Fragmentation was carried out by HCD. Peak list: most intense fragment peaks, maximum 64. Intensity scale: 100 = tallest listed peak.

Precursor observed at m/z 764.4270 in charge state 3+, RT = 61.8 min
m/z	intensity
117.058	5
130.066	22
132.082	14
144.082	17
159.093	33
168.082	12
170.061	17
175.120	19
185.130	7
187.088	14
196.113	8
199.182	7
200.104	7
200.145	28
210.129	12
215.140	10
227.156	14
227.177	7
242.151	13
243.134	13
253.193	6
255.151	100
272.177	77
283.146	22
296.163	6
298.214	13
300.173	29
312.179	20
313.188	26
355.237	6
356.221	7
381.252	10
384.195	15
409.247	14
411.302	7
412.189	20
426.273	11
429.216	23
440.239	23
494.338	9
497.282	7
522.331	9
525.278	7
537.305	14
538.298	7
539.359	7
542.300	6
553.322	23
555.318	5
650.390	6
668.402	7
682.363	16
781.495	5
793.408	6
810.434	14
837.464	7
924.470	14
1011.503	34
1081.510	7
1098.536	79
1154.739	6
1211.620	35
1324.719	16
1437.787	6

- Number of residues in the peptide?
  It contains 19 residues.

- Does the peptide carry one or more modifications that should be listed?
  Modifications to report: none.

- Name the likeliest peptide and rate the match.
  WLEILQALLLSSNQELQHR
Probability: 99%

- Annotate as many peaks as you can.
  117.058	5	unknown
130.066	22	unknown
132.082	14	unknown
144.082	17	unknown
159.093	33	immonium W
168.082	12	unknown
170.061	17	unknown
175.120	19	y1+
185.130	7	AL internal
187.088	14	unknown
196.113	8	unknown
199.182	7	IL-CO internal
200.104	7	QA internal
200.145	28	unknown
210.129	12	unknown
215.140	10	LE-CO internal
227.156	14	unknown
227.177	7	IL internal
242.151	13	LQ internal
243.134	13	LE internal
253.193	6	unknown
255.151	100	unknown
272.177	77	a2+
283.146	22	unknown
296.163	6	unknown
298.214	13	ALL internal
300.173	29	b2+
312.179	20	y2+
313.188	26	LQA internal
355.237	6	ILQ internal
356.221	7	LEI internal
381.252	10	unknown
384.195	15	unknown
409.247	14	unknown
411.302	7	ALLL internal
412.189	20	unknown
426.273	11	ILQA internal
429.216	23	b3+
440.239	23	y3+
494.338	9	unknown
497.282	7	unknown
522.331	9	unknown
525.278	7	unknown
537.305	14	unknown
538.298	7	unknown
539.359	7	unknown
542.300	6	b4+
553.322	23	y4+
555.318	5	unknown
650.390	6	unknown
668.402	7	unknown
682.363	16	y5+
781.495	5	unknown
793.408	6	unknown
810.434	14	y6+
837.464	7	unknown
924.470	14	y7+
1011.503	34	y8+
1081.510	7	y9-NH3+
1098.536	79	y9+
1154.739	6	unknown
1211.620	35	y10+
1324.719	16	unknown
1437.787	6	y12+

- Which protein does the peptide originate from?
  Protein unc-45 homolog A (UNC45A, Q9H3U1), residues 863 to 881.

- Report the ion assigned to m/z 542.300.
  At m/z 542.300: b4+, corresponding to the first 4 residues (WLEI), charge 1+.

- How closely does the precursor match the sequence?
  The m/z should be 764.4217 in theory, so the error is +6.9 ppm.

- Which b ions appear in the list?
  b2, b3 and b4.